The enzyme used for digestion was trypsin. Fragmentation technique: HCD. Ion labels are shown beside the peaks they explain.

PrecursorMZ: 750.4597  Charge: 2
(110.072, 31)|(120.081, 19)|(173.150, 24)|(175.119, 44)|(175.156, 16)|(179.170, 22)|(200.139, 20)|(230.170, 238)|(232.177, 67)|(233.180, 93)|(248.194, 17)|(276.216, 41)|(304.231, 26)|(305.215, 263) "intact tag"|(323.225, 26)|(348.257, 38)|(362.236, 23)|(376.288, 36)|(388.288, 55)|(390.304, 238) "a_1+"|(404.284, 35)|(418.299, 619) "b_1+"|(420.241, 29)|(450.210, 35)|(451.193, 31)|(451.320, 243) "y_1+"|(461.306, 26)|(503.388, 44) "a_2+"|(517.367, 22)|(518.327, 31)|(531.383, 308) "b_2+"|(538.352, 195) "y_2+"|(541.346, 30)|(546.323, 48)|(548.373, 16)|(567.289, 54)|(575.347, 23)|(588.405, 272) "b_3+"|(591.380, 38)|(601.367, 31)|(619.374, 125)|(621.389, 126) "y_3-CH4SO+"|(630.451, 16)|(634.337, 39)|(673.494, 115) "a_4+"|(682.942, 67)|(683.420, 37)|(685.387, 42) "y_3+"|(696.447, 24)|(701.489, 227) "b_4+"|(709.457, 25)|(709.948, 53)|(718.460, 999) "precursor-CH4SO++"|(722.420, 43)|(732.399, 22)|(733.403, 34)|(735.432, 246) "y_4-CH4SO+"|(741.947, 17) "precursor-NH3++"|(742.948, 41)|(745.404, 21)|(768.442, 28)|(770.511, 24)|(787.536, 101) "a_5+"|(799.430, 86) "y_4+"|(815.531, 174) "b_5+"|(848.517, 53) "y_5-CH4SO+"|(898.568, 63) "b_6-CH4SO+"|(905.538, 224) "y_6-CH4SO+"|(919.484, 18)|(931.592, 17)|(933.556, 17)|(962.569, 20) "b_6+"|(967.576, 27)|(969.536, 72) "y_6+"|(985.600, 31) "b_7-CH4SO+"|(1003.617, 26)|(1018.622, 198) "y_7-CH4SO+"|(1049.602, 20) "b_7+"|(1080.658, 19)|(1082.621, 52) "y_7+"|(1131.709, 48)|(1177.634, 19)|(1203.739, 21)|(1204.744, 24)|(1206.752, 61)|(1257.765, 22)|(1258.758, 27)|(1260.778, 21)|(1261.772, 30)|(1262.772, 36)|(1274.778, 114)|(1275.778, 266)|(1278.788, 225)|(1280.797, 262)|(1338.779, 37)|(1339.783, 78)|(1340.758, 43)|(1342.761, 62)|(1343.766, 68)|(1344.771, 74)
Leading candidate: (tmtpro)-LLGINM(ox)SK(tmtpro) (confidence 0.50); alternatively (tmtpro)-LIGINM(ox)SK(tmtpro) (confidence 0.50)